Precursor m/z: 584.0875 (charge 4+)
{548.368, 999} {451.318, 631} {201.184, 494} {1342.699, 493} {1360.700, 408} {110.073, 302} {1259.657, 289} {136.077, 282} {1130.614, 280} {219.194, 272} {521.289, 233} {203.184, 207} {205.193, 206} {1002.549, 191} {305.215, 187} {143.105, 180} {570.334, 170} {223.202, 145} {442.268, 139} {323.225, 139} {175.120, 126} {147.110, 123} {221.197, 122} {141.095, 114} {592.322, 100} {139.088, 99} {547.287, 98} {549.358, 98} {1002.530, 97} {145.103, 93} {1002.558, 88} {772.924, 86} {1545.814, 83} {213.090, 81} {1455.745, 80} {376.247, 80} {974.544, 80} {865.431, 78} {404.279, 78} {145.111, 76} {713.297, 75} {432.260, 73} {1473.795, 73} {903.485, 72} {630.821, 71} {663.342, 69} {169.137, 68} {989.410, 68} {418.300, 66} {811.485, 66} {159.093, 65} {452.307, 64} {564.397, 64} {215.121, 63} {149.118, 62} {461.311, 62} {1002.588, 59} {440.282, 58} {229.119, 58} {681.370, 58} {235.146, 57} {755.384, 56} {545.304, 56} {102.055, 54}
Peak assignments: 451.318 (y1), 548.368 (y2), 461.311 (b1), 903.485 (b5), 1002.549 (b6), 1130.614 (b7), 1259.657 (b8), 1360.700 (b9), 1473.795 (b10), 772.924 (b11++), 1342.699 (b9-H2O), 102.055 (imm. E), 305.215 (cleaved tag)
What it could be:
- (itraq8)-RPEESVQETLAAAVPK(itraq8): 99%
Modified residues: an iTRAQ 8-plex tag on the N-terminus and an iTRAQ 8-plex tag on K16
Formula: C88[13C]14H173N27[15N]2O32
Mass error: -0.1 ppm
Share of listed intensity explained: 40%
From protein: Huntingtin (HTT, A0ABI7ZN57)
Organism: Felis catus
Order not fixed by the main ion series: P2-S5, A12-V14

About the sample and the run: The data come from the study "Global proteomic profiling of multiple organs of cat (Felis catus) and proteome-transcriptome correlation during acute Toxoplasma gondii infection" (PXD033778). The analysed material came from Felis catus. Proteins were digested with trypsin. Spectra were acquired on TripleTOF 5600.